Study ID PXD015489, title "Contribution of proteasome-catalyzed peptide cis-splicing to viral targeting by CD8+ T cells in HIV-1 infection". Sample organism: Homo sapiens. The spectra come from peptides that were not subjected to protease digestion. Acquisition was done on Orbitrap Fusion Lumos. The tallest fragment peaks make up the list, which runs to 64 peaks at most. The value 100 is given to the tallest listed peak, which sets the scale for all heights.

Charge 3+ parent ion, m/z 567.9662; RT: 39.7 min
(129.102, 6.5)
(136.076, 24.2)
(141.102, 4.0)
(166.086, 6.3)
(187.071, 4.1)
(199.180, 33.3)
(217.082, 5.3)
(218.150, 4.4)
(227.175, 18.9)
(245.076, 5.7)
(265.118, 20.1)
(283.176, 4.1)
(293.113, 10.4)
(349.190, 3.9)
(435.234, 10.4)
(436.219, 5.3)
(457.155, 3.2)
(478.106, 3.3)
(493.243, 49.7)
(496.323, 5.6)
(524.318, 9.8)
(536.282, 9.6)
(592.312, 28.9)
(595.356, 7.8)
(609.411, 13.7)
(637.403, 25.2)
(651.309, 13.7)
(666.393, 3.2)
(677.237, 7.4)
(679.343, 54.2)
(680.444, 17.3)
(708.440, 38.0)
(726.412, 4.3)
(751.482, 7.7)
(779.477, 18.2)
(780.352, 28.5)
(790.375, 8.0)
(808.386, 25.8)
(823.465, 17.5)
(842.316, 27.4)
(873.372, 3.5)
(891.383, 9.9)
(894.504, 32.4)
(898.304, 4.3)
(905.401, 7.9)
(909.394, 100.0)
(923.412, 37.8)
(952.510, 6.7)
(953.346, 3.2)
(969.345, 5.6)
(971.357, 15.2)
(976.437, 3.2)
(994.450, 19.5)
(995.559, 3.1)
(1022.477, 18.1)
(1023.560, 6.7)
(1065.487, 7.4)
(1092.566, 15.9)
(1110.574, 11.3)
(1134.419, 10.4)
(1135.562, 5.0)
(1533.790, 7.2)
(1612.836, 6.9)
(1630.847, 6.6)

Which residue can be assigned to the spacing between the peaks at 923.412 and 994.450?
The gap comes to 71.038. The residue that fits is alanine (A), residue mass 71.037.

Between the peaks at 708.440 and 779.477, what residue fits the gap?
A difference of 71.037 is observed; it matches alanine (A), residue mass 71.037.

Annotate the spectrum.
129.102 = y1-H2O, 141.102 = a2, 187.071 = internal AD, 199.180 = internal IL-CO, 217.082 = internal ES, 218.150 = y2, 227.175 = internal IL, 245.076 = internal DE, 283.176 = internal PGK, 349.190 = y3, 436.219 = y4, 493.243 = y5, 496.323 = a6, 524.318 = b6, 592.312 = y6, 609.411 = a7, 637.403 = b7, 679.343 = y7, 680.444 = a8, 708.440 = b8, 751.482 = a9, 779.477 = b9, 790.375 = y8-H2O, 808.386 = y8, 894.504 = b10, 905.401 = y9-H2O, 923.412 = y9, 976.437 = y10-H2O, 994.450 = y10, 1065.487 = y11, 1092.566 = b12-H2O, 1110.574 = b12, 1533.790 = y16, 1612.836 = y17-H2O, 1630.847 = y17

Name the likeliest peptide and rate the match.
APGKGILAADESVGSMAK - 99%